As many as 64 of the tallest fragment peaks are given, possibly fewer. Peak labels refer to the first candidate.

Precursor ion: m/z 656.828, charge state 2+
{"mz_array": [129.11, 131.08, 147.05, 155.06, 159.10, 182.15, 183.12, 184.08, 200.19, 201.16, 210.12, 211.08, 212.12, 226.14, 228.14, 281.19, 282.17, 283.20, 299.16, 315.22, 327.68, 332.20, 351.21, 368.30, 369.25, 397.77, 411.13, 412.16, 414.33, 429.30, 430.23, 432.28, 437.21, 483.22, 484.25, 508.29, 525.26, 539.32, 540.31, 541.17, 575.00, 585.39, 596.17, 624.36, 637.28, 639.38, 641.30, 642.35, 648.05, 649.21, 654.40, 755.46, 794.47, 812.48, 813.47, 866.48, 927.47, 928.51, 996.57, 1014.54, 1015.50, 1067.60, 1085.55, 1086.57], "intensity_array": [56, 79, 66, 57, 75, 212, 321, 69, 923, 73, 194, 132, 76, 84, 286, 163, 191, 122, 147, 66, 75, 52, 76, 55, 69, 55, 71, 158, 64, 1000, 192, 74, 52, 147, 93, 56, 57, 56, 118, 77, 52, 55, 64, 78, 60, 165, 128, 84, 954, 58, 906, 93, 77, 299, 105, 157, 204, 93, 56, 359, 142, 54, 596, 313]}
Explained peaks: 147.05 -> y1 +K, 332.20 -> y3 +NA, 429.30 -> y4 +P, 654.40 -> y6 +PQ, 327.68 -> y6^2, 755.46 -> y7 +T, 812.48 -> y8 +G, 927.47 -> y9 +D, 1014.54 -> y10 +S, 1085.55 -> y11 +A, 228.14 -> b2 +QV, 299.16 -> b3 +A, 129.11 -> y1-H2O, 315.22 -> y3-NH3, 412.16 -> y4-NH3, 539.32 -> y5-H2O, 637.28 -> y6-NH3, 794.47 -> y8-H2O, 996.57 -> y10-H2O, 210.12 -> b2-H2O, 281.19 -> b3-H2O, 282.17 -> b3-NH3, 368.30 -> b4-H2O, 369.25 -> b4-NH3, 483.22 -> b5-H2O, 641.30 -> b7-H2O, 866.48 -> b9-H2O, 200.19 -> a2, 540.31 -> b6-H2O or y5-NH3, 648.05 -> prec-H2O^2, 430.23 -> y4 iso1, 813.47 -> y8 iso1, 928.51 -> y9 iso1, 1015.50 -> y10 iso1, 1086.57 -> y11 iso1
Best hit: QVASDGTPQPNAK
How sure: confident
Other possibilities: none
PTMs: none | Formula: C54H89N17O21 | Cleavages seen: 9 of 12 | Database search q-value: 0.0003 | Source protein: Peptidase S74 domain-containing protein (Ccel_1519, B8I245) | Position in protein: 1161-1173 | Precursor neutral mass: 1311.641 Da

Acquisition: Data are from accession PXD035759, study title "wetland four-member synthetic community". Conditions of this sample: organism: Ruminiclostridium cellulolyticum + Desulfovibrio vulgaris + Methanospirillum hungatei + Methanosaeta concilii; strain: H10 + Hildenborough + JF-1 + GP6; material: cells (quad-culture cell pellet); medium: modified VM medium with 10 g/L cellulose. Digested with trypsin. The instrument was LTQ Orbitrap Elite, and the fragmentation method was HCD. Low-resolution MS/MS; allow 0.5 m/z on fragment masses.